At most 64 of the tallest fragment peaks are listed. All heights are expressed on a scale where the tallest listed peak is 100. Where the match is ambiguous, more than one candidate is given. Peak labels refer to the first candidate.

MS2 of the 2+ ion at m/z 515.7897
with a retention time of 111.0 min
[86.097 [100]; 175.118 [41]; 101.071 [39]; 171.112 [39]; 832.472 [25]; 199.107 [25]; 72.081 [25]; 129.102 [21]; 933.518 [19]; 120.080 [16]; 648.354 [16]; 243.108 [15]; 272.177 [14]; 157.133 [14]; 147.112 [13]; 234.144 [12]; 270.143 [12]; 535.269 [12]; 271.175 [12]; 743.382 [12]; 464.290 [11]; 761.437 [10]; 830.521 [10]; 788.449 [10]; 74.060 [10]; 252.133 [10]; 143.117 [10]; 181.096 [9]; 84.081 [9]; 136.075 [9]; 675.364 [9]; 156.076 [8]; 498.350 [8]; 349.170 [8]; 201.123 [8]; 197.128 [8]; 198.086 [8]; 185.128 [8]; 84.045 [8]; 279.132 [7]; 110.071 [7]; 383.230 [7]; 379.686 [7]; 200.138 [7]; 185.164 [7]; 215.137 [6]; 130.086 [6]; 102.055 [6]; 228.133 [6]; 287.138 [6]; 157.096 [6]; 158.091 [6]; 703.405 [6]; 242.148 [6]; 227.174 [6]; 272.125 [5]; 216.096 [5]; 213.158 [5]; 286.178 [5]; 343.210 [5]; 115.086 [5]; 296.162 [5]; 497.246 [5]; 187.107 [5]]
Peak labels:
72.08 Imm-V
74.06 Imm-T
84.08 Imm-K-NH3
86.10 Imm-L/I
129.10 y1-H2O
130.09 y1-NH3
147.11 y1
157.13 internal-AL-CO
171.11 a2
181.10 b2-H2O
185.13 internal-AL
187.11 internal-SV
199.11 b2
201.12 internal-LS
227.17 internal-LL
242.15 a3
252.13 b3-H2O
270.14 b3
349.17 y3
383.23 b4
535.27 y5
648.35 y6
761.44 y7
832.47 y8
933.52 y9
Best hit: PTALLSVSDK
Estimated probability: 99%
Other contenders: none found
Modifications: none; Formula: C45H79N11O16; Calculated mass: 1029.5706 Da; Share of listed intensity explained: 53%; Backbone bonds with an ion: 7 of 9; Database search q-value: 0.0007; Neutral mass: 1029.565 Da; Termini: one end was not made by the enzyme

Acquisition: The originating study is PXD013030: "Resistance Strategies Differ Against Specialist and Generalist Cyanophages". Sample conditions: organism: Synechococcus; treatment: cyanophage infection. Digestion protease: trypsin. MS instrument: Q Exactive | fragmentation: HCD.